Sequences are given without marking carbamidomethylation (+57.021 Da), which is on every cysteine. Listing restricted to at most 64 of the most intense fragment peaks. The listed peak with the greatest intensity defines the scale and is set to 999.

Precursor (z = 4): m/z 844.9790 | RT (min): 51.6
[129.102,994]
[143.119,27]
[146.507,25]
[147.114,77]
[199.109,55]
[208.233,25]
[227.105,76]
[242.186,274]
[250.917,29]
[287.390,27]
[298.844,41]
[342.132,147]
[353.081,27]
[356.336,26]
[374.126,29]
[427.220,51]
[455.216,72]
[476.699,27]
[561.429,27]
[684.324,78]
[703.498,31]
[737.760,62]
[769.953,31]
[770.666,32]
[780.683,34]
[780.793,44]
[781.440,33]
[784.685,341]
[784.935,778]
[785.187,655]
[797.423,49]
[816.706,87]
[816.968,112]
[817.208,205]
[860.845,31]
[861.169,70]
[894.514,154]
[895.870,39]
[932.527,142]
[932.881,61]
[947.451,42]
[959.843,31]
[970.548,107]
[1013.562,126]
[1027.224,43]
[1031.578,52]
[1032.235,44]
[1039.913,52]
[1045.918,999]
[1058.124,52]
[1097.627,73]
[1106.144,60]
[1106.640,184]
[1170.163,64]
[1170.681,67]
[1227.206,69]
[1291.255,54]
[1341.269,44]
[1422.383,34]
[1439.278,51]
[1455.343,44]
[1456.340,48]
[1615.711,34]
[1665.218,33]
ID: LKPEDITQIQPQQLVLRLRSGEPQTFTLK
P(correct): 90%
Other possibilities: none close
PTMs: none
Chemical formula: C151H254N42O45
Calculated mass: 3375.8878 Da
Precursor mass error: -0.3 ppm
Explained intensity: 72%
From protein: Integrin beta-1 (ITGB1, P05556)
Protein's organism: Homo sapiens
Order taken from the database: L1-K2, D5-I6, Q8-I9, P11-L14, V15-T27
Peak labels: y1 (147.114) | y19(2+) (1106.144) | y19(3+) (737.760) | y20(2+) (1170.163) | y22(3+) (860.845) | y23(2+) (1341.269) | y23(3+) (894.514) | y25(2+) (1455.343) | y25(3+) (970.548) | y26(3+) (1013.562) | y27(3+) (1045.918) | y27(4+) (784.685) | b2 (242.186) | b14(2+) (816.968) | b27(3+) (1039.913) | y1-18 (129.102) | y19-17(2+) (1097.627) | b20-17(2+) (1170.681) | int PED (342.132) | int PEDI (455.216) | int PEDITQ (684.324) | y27(4+) M+1 (784.935) | y27(4+) M+2 (785.187)

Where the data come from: Sample organism: Homo sapiens. Proteolysis: trypsin. Fragmentation: HCD.